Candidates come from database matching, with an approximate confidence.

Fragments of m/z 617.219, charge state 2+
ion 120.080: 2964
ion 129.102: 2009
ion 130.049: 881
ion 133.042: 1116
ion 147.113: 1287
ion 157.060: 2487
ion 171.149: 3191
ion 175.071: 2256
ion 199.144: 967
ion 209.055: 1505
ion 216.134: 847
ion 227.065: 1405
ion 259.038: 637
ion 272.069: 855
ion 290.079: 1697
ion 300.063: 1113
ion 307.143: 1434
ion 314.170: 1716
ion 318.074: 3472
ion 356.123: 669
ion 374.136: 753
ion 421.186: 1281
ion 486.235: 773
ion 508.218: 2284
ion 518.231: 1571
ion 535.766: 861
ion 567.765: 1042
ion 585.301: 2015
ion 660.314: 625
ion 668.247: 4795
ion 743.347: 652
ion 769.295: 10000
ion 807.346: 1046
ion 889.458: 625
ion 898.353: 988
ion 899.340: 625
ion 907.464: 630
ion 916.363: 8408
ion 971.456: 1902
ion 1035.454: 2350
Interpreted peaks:
147.113,y1 +K
307.143,y2 +C(+57.02)
421.186,y3 +N
508.218,y4 +S
668.247,y5 +C(+57.02)
769.295,y6 +T
916.363,y7 +F
318.074,b2 +(+42.01)-DC(+57.02)
129.102,y1-18
898.353,y7-18
899.340,y7-17
300.063,b2-18
130.049,a1
290.079,a2
120.080,imm. F
133.042,imm. C(cam)
First choice: (+42.01)-DC(+57.02)FTC(+57.02)SNC(+57.02)K
Confidence: 99%
Competing matches: nothing close
PTMs: acetylation on the N-terminus, carbamidomethylation on C2, carbamidomethylation on C5 and carbamidomethylation on C8 | Formula: C47H72N14O19S3 | Monoisotopic mass: 1232.4260 Da | Intensity explained: 59% | Protein match: Four and a half LIM domains protein 1 (FHL1, Q13642) | Location: 125-133 | Species: Homo sapiens | Stretches of unproven order: D1-C2

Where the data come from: The sample derives from Homo sapiens. Digestion: trypsin. Precursors were fragmented using HCD.